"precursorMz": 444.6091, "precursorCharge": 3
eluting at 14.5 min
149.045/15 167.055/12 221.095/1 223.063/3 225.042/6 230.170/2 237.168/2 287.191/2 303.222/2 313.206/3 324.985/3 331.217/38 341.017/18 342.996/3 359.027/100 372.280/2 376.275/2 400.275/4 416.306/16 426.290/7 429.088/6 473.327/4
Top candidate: VK(tmt)EAMAPK(tmt)
Estimated confidence: speculative, 25%
Not ruled out: another sequence or form, fair, 75%
Matched peaks:
230.170  whole tag
237.168  y2²⁺
376.275  y1
473.327  y2

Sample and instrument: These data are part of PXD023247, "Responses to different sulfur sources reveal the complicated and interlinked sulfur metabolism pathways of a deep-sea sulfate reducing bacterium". The specimen is from Oceanidesulfovibrio marinus. Experimental condition: run type: fraction series; strain: CS1; material: cells. The digest was prepared with trypsin. Instrument = Q Exactive Plus; fragmentation = HCD.